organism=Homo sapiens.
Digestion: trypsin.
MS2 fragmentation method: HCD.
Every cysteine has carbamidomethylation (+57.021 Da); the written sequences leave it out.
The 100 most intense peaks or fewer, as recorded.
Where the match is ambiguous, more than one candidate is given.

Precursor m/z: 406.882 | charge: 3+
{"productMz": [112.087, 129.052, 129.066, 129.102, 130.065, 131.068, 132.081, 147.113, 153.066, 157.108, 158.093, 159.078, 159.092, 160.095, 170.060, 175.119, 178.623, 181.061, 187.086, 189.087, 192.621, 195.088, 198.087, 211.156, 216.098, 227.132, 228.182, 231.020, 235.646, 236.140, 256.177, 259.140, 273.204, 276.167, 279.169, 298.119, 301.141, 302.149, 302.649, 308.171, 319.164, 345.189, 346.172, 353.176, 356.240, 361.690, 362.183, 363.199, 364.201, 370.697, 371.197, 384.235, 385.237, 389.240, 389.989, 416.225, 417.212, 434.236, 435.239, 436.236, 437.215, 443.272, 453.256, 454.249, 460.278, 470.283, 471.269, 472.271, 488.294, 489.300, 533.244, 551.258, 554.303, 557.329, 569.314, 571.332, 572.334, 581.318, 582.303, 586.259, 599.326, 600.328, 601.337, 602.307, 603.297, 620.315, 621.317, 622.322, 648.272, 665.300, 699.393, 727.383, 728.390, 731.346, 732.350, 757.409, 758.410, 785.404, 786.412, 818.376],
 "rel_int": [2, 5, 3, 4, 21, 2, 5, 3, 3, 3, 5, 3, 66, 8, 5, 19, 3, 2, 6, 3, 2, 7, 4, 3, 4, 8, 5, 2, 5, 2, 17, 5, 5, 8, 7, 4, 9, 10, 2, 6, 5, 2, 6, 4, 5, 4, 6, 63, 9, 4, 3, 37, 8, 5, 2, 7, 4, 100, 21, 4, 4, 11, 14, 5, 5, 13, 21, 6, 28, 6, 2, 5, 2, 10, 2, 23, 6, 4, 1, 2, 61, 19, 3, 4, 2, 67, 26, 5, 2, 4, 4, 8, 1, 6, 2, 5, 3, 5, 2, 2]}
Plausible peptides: {"RVQSQWASTR": 0.99}
PTMs: none
Calculated monoisotopic mass: 1217.6265 Da
Explained intensity: 74%
From protein: TERF1-interacting nuclear factor 2 (TINF2, Q9BSI4)
Protein positions: 267-276
Organism: Homo sapiens
Measured neutral mass: 1217.624 Da
Peaks accounted for: 112.087: immonium R-NH3, 157.108: y1-H2O, 158.093: y1-NH3, 159.078: int(AS), 159.092: immonium W, 160.095: immonium W iso1, 175.119: y1, 189.087: int(ST), 192.621: b3++, 198.087: int(QS-H2O), 216.098: int(QS), 227.132: b4-H2O++, 228.182: a2, 236.140: b4++, 256.177: b2, 259.140: y2-NH3, 276.167: y2, 302.149: y5-NH3++, 302.649: y5-NH3++ iso1, 345.189: y3-H2O, 346.172: y3-NH3, 356.240: a3, 363.199: y3, 364.201: y3 iso1, 384.235: b3, 385.237: b3 iso1, 416.225: y4-H2O, 417.212: y4-NH3, 434.236: y4, 435.239: y4 iso1, 443.272: a4, 453.256: b4-H2O, 471.269: b4, 472.271: b4 iso1, 571.332: a5, 572.334: a5 iso1, 581.318: b5-H2O, 582.303: b5-NH3, 599.326: b5, 600.328: b5 iso1, 601.337: b5 iso2, 602.307: y5-H2O, 620.315: y5, 621.317: y5 iso1, 622.322: y5 iso2, 731.346: y6-NH3, 732.350: y6-NH3 iso1, 757.409: a6, 758.410: a6 iso1, 785.404: b6, 786.412: b6 iso1, 818.376: y7-NH3